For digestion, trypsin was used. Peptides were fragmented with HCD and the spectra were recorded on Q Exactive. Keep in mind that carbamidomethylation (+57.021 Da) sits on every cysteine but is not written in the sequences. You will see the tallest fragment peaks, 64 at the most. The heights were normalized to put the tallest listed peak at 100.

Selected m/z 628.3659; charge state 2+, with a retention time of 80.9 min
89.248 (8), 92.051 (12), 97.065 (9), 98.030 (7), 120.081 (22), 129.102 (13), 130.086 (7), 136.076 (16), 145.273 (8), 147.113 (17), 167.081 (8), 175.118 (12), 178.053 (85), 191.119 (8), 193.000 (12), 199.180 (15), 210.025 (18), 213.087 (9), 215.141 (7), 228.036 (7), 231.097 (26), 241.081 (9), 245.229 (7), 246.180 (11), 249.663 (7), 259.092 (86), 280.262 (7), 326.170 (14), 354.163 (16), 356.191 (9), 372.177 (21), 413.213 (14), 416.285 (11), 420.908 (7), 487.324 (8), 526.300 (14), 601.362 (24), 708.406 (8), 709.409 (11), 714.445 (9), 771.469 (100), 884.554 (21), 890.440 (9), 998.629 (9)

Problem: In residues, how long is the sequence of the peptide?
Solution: Length: 12 residues.

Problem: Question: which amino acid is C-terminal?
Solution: Lysine, i.e. K.

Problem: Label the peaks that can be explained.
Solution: 771.469: y8, 259.092: b2, 231.097: a2, 601.362: y6, 884.554: y9, 372.177: b3, 147.113: y1, 354.163: b3-H2O, 129.102: y1-H2O, 416.285: y4, 246.180: y2, 714.445: y7, 356.191: GINA internal, 241.081: b2-H2O, 487.324: y5, 130.086: y1-NH3

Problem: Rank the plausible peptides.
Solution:
1. EELIGINAGIVK	firm, 99%

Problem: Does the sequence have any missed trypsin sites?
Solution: Missed cleavages: none.

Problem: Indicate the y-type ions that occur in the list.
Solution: y1, y2, y4, y5, y6, y7, y8 and y9.

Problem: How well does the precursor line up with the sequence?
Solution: Calculated m/z: 628.3665; error: -0.9 ppm.

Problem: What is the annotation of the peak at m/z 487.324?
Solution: m/z 487.324 = y5; the last 5 residues (AGIVK), charge 1+.